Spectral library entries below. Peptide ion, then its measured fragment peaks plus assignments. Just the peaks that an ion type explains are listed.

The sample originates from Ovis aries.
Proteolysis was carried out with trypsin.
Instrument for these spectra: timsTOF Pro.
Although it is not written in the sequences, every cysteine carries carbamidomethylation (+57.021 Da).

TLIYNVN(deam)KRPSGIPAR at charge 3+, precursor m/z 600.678
343.21 = 8 (y3)
349.21 = 10 (y7^2)
427.26 = 21 (y8^2)
491.30 = 42 (y9^2)
491.60 = 12 (y13^3)
548.82 = 24 (y10^2)
598.34 = 20 (y11^2)
655.38 = 27 (y12^2)
736.91 = 100 (y13^2)
793.44 = 40 (y14^2)
853.51 = 18 (y8)
Probability correct: 0.98